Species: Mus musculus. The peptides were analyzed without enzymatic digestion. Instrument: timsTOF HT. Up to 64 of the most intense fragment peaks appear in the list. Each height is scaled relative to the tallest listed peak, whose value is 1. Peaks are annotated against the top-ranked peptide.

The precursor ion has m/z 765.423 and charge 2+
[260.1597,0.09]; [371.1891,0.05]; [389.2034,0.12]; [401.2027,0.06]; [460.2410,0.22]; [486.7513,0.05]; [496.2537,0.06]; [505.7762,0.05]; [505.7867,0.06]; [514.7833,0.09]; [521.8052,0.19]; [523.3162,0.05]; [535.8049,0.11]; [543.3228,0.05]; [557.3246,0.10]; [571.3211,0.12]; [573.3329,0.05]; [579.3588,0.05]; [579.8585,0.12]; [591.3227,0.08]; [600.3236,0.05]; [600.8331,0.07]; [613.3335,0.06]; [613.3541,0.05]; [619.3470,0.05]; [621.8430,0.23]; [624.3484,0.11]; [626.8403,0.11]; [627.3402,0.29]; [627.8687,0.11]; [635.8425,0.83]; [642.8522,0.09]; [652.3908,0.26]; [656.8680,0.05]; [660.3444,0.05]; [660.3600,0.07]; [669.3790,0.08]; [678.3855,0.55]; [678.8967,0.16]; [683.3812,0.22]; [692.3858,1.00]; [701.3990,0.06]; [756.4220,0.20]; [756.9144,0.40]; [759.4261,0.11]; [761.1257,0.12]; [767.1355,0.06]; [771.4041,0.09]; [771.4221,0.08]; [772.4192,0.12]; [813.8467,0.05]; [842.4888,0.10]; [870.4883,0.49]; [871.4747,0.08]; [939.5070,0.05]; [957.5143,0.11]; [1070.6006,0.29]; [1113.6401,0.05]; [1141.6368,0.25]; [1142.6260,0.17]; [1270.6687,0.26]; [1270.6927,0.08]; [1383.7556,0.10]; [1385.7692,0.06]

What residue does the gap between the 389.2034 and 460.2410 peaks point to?
Spacing 71.0376 -> alanine (A), residue mass 71.0371.

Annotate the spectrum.
260.16: y2
371.19: y3-H2O
389.20: y3
401.20: internal-SLAE
460.24: y4
496.25: b4
535.80: b9++
571.32: b10++
573.33: y5
624.35: b5
626.84: b11-H2O++
635.84: b11++
652.39: y11++
660.36: y6
683.38: b12-H2O++
692.39: b12++
701.40: y12-NH3++
756.42: prec-H2O++
756.91: prec-NH3++
759.43: y7
771.42: b6
842.49: a7
870.49: b7
939.51: b8-H2O
957.51: b8
1070.60: b9
1113.64: a10
1141.64: b10
1270.67: b11
1383.76: b12

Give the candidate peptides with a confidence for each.
[Gln->pyro-Glu]-QDIRKFVSLAELQ (very high, 99%)

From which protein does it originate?
Epoxide hydrolase 1 (Ephx1, Q9D379), residues 443 to 455.

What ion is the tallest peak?
You are looking at b12++ at m/z 692.3858, which corresponds to the first 12 residues (QDIRKFVSLAEL), charge 2+.

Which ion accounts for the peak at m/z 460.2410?
At m/z 460.2410 the ion is y4, which denotes the last 4 residues (AELQ), charge 1+.